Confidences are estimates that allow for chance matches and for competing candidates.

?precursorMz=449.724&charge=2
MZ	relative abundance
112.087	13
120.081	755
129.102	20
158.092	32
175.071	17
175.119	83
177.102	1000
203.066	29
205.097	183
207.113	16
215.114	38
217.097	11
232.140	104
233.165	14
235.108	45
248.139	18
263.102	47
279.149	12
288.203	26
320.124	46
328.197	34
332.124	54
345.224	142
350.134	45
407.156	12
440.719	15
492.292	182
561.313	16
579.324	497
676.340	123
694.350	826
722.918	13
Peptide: GFDSFLGR (confidence 99%)
PTMs: none; Elemental formula: C41H59N11O12; Calculated mass: 897.4345 Da; Explained intensity: 98%; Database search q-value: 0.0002; Taxon: Homo sapiens; Observed mass: 897.433 Da; Residues the ladder does not order: G1-F2
What each peak is:
  112.087 R-NH3 immonium
  120.081 F immonium
  158.092 y1-NH3
  175.071 int(DS-CO)
  175.119 y1
  177.102 a2
  203.066 int(DS)
  205.097 b2
  207.113 int(SF-CO)
  215.114 y2-NH3
  217.097 int(SF-H2O)
  232.140 y2
  235.108 int(SF)
  263.102 int(FD)
  320.124 b3
  328.197 y3-NH3
  332.124 int(FDS-H2O)
  345.224 y3
  350.134 int(FDS)
  407.156 b4
  440.719 precursor-H2O²⁺
  492.292 y4
  561.313 y5-H2O
  579.324 y5
  676.340 y6-H2O
  694.350 y6

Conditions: Species sampled: Homo sapiens. Recorded for this sample: material: right atrium biopsy; clinical group: mitral valve regurgitation; fraction: 12. The peptides result from digestion with trypsin. Spectra from Q Exactive, fragmentation method HCD.